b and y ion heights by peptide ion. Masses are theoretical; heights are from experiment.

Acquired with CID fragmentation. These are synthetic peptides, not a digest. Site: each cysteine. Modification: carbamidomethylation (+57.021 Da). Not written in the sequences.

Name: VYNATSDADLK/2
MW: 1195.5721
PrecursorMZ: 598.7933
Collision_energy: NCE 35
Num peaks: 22
260.197 84 y2
263.139 201 b2
281.148 1 y5²⁺
375.187 25 y7²⁺
375.224 25 y3
377.182 181 b3
446.261 45 y4
448.219 214 b4
467.727 48 y9²⁺
549.259 211 y10²⁺
549.267 211 b5
561.288 90 y5
636.299 20 b6
648.320 268 y6
749.368 543 y7
751.326 39 b7
820.405 307 y8
822.363 28 b8
934.448 999 y9
937.390 119 b9
1050.474 65 b10
1097.511 41 y10

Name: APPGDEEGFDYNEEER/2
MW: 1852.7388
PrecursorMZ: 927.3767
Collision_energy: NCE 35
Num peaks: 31
304.162 20 y2
323.171 4 b4
433.204 24 y3
438.198 38 b5
551.228 15 y8²⁺
562.247 37 y4
567.241 42 b6
676.290 58 y5
696.284 128 b7
708.781 10 y11²⁺
753.305 26 b8
766.295 9 y12²⁺
839.353 245 y6
843.332 718 y14²⁺
891.858 999 y15²⁺
900.373 184 b9
954.380 199 y7
1015.400 133 b10
1101.448 44 y8
1158.470 227 y9
1178.464 22 b11
1287.512 94 y10
1292.507 14 b12
1416.555 72 y11
1421.549 17 b13
1531.582 39 y12
1550.592 22 b14
1588.603 16 y13
1679.634 22 b15
1685.656 397 y14
1782.709 3 y15

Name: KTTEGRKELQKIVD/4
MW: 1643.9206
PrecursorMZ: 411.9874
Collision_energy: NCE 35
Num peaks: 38
134.045 48 y1
225.126 1 b6³⁺
230.150 3 b2
233.113 16 y2
259.134 1 b5²⁺
267.824 1 b7³⁺
310.838 1 b8³⁺
331.198 1 b3
337.185 5 b6²⁺
346.197 4 y3
348.533 5 b9³⁺
358.221 14 y6²⁺
395.903 999 y10³⁺
401.233 11 b7²⁺
422.742 7 y7²⁺
438.917 7 y11³⁺
460.240 72 b4
465.754 80 b8²⁺
471.612 24 b12³⁺
472.600 137 y12³⁺
474.292 18 y4
486.790 15 y8²⁺
504.635 133 b13³⁺
506.283 792 y13³⁺
517.262 38 b5
522.296 4 b9²⁺
564.840 1 y9²⁺
586.325 12 b10²⁺
593.351 17 y10²⁺
602.351 8 y5
650.373 3 b11²⁺
657.872 38 y11²⁺
673.363 2 b6
706.915 5 b12²⁺
708.396 7 y12²⁺
715.435 4 y6
844.477 1 y7
1043.584 1 b9

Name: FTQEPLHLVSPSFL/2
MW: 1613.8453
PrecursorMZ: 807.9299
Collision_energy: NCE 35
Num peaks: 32
249.123 3 b2
279.170 59 y2
366.202 17 y3
377.182 18 b3
427.214 3 b7²⁺
450.253 1 y8²⁺
463.255 555 y4
483.756 1 b8²⁺
506.225 61 b4
533.290 8 b9²⁺
550.287 597 y5
576.806 5 b10²⁺
603.277 5 b5
625.332 29 b11²⁺
649.356 34 y6
668.848 117 b12²⁺
683.872 106 y12²⁺
716.361 36 b6
742.383 771 b13²⁺
762.440 44 y7
853.420 57 b7
899.499 53 y8
966.504 62 b8
1012.583 6 y9
1065.573 999 b9
1109.635 224 y10
1152.605 969 b10
1238.678 64 y11
1249.658 7 b11
1336.690 67 b12
1366.737 11 y12
1483.758 3 b13

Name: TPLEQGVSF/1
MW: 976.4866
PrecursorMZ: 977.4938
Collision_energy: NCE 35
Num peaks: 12
312.192 38 b3
352.187 5 y3
409.208 6 y4
441.234 111 b4
537.267 132 y5
569.293 276 b5
626.314 165 b6
666.309 75 y6
725.383 999 b7
779.393 43 y7
812.415 301 b8
876.446 47 y8

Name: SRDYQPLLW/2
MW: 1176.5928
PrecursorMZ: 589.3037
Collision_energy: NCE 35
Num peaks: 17
205.097 305 y1
244.140 5 b2
318.181 252 y2
325.648 4 b5²⁺
359.167 4 b3
374.175 11 b6²⁺
430.717 100 b7²⁺
487.259 878 b8²⁺
522.231 21 b4
528.318 703 y4
650.289 738 b5
656.377 17 y5
747.342 5 b6
819.440 3 y6
860.426 399 b7
934.467 8 y7
973.510 999 b8

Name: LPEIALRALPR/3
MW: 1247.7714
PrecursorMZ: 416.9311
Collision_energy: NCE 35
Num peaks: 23
175.119 9 y1
193.132 1 y3²⁺
211.144 97 b2
272.172 29 y2
306.701 22 y5²⁺
340.187 39 b3
363.243 41 y6²⁺
385.256 7 y3
397.250 33 b7²⁺
398.761 100 y7²⁺
432.769 7 b8²⁺
453.271 12 b4
455.303 337 y8²⁺
489.311 15 b9²⁺
519.825 999 y9²⁺
524.308 21 b5
537.837 5 b10²⁺
612.394 1 y5
637.392 6 b6
725.478 1 y6
796.515 1 y7
864.530 5 b8
977.614 1 b9

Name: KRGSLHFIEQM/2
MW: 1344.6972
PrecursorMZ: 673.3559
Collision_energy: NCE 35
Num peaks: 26
278.117 70 y2
285.203 34 b2
340.204 12 b6²⁺
342.225 5 b3
407.159 64 y3
413.738 102 b7²⁺
429.257 10 b4
459.231 6 y7²⁺
470.280 156 b8²⁺
520.244 77 y4
531.258 10 y9²⁺
534.801 387 b9²⁺
542.341 217 b5
598.830 999 b10²⁺
609.308 142 y10²⁺
667.312 20 y5
679.400 140 b6
804.371 137 y6
826.468 312 b7
917.455 28 y7
939.552 521 b8
1004.487 7 y8
1061.508 47 y9
1068.595 327 b9
1196.653 8 b10
1217.609 136 y10

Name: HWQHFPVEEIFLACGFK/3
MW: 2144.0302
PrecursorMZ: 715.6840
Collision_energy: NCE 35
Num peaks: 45
256.120 5 y4²⁺
294.181 12 y2
295.135 14 b4²⁺
324.146 29 b2
348.181 3 y6²⁺
351.203 50 y3
368.669 78 b5²⁺
417.196 72 b6²⁺
421.715 17 y7²⁺
452.204 61 b3
466.730 177 b7²⁺
478.257 13 y8²⁺
511.233 185 y4
531.251 248 b8²⁺
582.270 433 y5
589.263 136 b4
595.773 999 b9²⁺
607.300 21 y10²⁺
652.315 895 b10²⁺
656.834 42 y11²⁺
695.354 329 y6
705.360 373 y12²⁺
725.849 258 b11²⁺
736.331 295 b5
778.895 124 y13²⁺
782.391 353 b12²⁺
817.909 111 b13²⁺
833.384 10 b6
842.423 688 y7
847.424 12 y14²⁺
897.925 41 b14²⁺
911.453 32 y15²⁺
932.453 62 b7
955.507 151 y8
999.970 387 b16²⁺
1004.493 109 y16²⁺
1061.495 21 b8
1084.550 116 y9
1190.538 47 b9
1213.592 127 y10
1303.622 15 b10
1312.661 20 y11
1409.713 54 y12
1556.782 2 y13
1563.774 1 b12

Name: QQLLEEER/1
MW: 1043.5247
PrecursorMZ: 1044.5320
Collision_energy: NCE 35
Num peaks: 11
304.162 231 y2
370.208 209 b3
433.204 796 y3
483.293 63 b4
562.247 214 y4
612.335 136 b5
675.331 270 y5
741.378 275 b6
788.415 640 y6
870.420 999 b7
916.473 420 y7

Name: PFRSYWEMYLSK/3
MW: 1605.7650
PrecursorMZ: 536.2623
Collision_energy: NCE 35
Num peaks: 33
174.118 2 y3²⁺
201.118 23 b3²⁺
234.145 196 y2
244.634 19 b4²⁺
245.128 31 b2
255.650 24 y4²⁺
321.170 60 y5²⁺
326.166 229 b5²⁺
347.229 175 y3
385.691 19 y6²⁺
401.230 88 b3
419.206 452 b6²⁺
478.731 92 y7²⁺
483.727 652 b7²⁺
488.262 51 b4
510.292 612 y4
549.247 224 b8²⁺
560.263 11 y8²⁺
630.779 208 b9²⁺
641.333 999 y5
651.325 437 b5
681.829 325 y10²⁺
687.321 78 b10²⁺
730.837 68 b11²⁺
755.363 912 y11²⁺
770.375 737 y6
837.404 288 b6
956.455 114 y7
966.447 194 b7
1097.487 75 b8
1119.518 5 y8
1206.550 2 y9
1260.551 38 b9

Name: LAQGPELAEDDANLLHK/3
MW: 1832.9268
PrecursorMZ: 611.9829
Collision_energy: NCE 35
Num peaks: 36
185.128 41 b2
199.132 1 y3²⁺
284.172 14 y2
312.695 3 y5²⁺
313.187 65 b3
348.214 18 y6²⁺
370.208 31 b4
397.256 11 y3
405.727 10 y7²⁺
463.241 5 y8²⁺
467.261 2 b5
510.340 10 y4
527.762 30 y9²⁺
563.280 120 y10²⁺
596.304 12 b6
619.822 33 y11²⁺
624.383 7 y5
684.344 4 y12²⁺
695.420 17 y6
709.388 10 b7
732.870 248 y13²⁺
761.381 999 y14²⁺
810.447 13 y7
825.410 415 y15²⁺
844.418 25 b16²⁺
860.929 143 y16²⁺
909.468 2 b9
925.474 9 y8
1024.495 6 b10
1054.516 5 y9
1125.553 13 y10
1139.521 5 b11
1210.559 1 b12
1238.638 5 y11
1324.602 1 b13
1437.686 3 b14